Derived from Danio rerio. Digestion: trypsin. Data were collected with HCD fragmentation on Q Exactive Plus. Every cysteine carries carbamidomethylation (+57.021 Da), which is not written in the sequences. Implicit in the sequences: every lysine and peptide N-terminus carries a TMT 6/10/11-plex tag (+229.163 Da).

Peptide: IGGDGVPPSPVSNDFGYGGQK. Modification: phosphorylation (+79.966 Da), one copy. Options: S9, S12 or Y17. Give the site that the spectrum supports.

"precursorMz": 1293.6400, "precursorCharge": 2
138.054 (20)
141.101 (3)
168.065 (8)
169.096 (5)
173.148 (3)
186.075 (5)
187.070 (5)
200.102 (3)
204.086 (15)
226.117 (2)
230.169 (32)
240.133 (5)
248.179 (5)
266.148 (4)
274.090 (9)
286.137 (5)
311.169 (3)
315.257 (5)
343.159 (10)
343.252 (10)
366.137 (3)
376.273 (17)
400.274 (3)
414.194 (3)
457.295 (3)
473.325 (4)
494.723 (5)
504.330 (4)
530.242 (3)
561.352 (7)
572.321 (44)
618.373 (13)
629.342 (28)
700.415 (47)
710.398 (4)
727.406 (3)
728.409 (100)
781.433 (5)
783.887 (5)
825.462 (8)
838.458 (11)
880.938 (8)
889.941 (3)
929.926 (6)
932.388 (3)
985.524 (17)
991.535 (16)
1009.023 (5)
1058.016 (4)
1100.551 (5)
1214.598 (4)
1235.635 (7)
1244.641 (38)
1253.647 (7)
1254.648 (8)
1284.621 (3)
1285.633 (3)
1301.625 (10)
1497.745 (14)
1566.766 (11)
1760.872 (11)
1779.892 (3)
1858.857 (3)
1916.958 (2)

Modified at S9: IGGDGVPPS[Phospho]PVSNDFGYGGQK. Localization to S9 is in line with b11 at 1285.633, y10 at 1301.625 and y12 at 1497.745; localization to S12 is not. Compatible with y6 at 838.458, y7 at 985.524 and y12 at 1497.745: S9. Not compatible: Y17.

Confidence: 99%
Assignments: 230.17 cleaved tag, 315.26 a1, 343.25 b1, 376.27 y1, 400.27 b2, 457.30 b3, 504.33 y2, 561.35 y3, 572.32 b4, 618.37 y4, 629.34 b5, 700.42 a6, 710.40 b6-H2O, 728.41 b6, 781.43 y5, 783.89 y13-H3PO4^2+, 825.46 b7, 838.46 y6, 880.94 y15-H3PO4^2+, 929.93 y15^2+, 985.52 y7, 991.54 b9-H3PO4, 1100.55 y8, 1214.60 y9, 1244.64 precursor-H3PO4^2+, 1284.62 precursor-H2O^2+, 1285.63 b11, 1301.63 y10, 1497.75 y12, 1566.77 y13-H3PO4, 1760.87 y15-H3PO4, 1858.86 y15, 1916.96 y17-H3PO4